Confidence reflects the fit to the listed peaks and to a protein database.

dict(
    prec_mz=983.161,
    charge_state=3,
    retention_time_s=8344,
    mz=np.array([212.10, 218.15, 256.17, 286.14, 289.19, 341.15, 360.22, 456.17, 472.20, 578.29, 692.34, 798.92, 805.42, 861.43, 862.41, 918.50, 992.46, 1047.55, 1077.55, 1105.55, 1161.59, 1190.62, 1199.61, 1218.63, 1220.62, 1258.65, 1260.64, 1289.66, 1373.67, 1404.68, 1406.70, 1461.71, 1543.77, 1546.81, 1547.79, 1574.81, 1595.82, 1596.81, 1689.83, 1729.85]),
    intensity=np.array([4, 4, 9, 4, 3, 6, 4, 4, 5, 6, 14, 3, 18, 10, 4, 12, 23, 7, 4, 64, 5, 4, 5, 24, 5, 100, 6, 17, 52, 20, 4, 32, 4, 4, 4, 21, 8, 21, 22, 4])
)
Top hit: [Carbamyl]-LQQYREMLIADGIDPNELLNSMAAAK [75%]; else another sequence or form [25%]
Identified fragments:
218.15 → y2
289.19 → y3
360.22 → y4
578.29 → y6
692.34 → y7
805.42 → y8
918.50 → y9
1047.55 → y10
1161.59 → y11
1258.65 → y12
1373.67 → y13
1543.77 → y15
1729.85 → y17
861.43 → b6
992.46 → b7
1105.55 → b8
1218.63 → b9
1289.66 → b10
1404.68 → b11
1461.71 → b12
1574.81 → b13
1689.83 → b14
1077.55 → a8
1546.81 → a13
212.10 → internal PN
286.14 → internal DGI
341.15 → internal PNE
456.17 → internal DPNE

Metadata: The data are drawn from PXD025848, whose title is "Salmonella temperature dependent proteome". Species: Salmonella enterica subsp. enterica serovar Typhimurium str. 14028S. Recorded for this sample: strain: 14028s (NCTC 12023); genotype: wild type; material: whole cell lysate; treatment: growth temperature 20 °C; medium: LB medium. Protease: trypsin. For these measurements the instrument was Q Exactive.